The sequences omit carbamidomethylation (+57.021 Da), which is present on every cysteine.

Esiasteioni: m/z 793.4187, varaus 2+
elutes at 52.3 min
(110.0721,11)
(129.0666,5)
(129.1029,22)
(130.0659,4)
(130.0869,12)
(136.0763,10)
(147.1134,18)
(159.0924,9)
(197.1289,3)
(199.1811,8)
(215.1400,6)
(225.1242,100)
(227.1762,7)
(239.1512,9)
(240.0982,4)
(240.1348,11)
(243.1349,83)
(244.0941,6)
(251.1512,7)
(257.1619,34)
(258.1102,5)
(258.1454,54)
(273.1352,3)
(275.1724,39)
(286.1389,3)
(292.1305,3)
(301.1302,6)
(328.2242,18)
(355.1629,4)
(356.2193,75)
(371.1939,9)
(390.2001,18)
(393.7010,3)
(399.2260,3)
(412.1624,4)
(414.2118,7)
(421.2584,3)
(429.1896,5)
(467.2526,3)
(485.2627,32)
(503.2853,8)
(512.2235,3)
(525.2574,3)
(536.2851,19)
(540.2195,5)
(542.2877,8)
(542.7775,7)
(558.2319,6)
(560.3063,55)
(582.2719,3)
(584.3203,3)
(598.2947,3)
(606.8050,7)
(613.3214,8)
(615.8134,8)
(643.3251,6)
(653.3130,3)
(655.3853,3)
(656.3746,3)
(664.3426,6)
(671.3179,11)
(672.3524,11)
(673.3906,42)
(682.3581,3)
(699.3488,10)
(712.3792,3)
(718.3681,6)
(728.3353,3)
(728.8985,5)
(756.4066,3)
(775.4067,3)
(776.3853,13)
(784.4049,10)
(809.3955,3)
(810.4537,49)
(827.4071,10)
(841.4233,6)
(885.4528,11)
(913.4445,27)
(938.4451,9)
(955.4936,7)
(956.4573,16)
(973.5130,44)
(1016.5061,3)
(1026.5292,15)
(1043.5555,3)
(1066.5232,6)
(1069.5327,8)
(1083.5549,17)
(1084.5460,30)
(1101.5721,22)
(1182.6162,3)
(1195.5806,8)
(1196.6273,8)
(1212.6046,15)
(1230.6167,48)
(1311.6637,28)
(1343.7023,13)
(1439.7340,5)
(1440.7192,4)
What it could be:
  [Acetyl]-SLLEQYHLGLDQK 0.99
Mods: acetylation on the N-terminus | Chemical formula: C71H112N18O23 | Calculated monoisotopic mass: 1584.8148 Da | Organism: Homo sapiens | Observed mass: 1584.823 Da | Residues whose order the peaks leave open: none
Assignments: y1 (147.1134); y2 (275.1724); y3 (390.2001); y4 (503.2853); y5 (560.3063); y6 (673.3906); y7 (810.4537); y8 (973.5130); y9 (1101.5721); y10 (1230.6167); y10++ (615.8134); y11 (1343.7023); y11++ (672.3524); y12++ (728.8985); b2 (243.1349); b3 (356.2193); b4 (485.2627); b5 (613.3214); b6 (776.3853); b7 (913.4445); b8 (1026.5292); b9 (1083.5549); b10 (1196.6273); b11 (1311.6637); b12 (1439.7340); y1-H2O (129.1029); y1-NH3 (130.0869); y2-H2O (257.1619); y2-NH3 (258.1454); y6-H2O (655.3853); y9-NH3 (1084.5460); y9-NH3++ (542.7775); y10-H2O (1212.6046); y10-H2O++ (606.8050); b2-H2O (225.1242); b4-H2O (467.2526); b9-NH3 (1066.5232); a2 (215.1400); a3 (328.2242); a7 (885.4528); p-H2O++ (784.4049); int(LL-CO) (199.1811); int(LL) (227.1762); int(EQ-H2O) (240.0982); int(DQ) (244.0941); int(HL) (251.1512); int(EQ) (258.1102); int(YH-CO) (273.1352); int(GLD) (286.1389); int(QY) (292.1305); int(YH) (301.1302); int(LEQ) (371.1939); int(LGLD) (399.2260); int(HLGL) (421.2584); int(QYH) (429.1896); int(EQYH) (558.2319); imm H (110.0721); imm Y (136.0763)

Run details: The material is from Homo sapiens. Protease used: trypsin. The fragmentation method was HCD.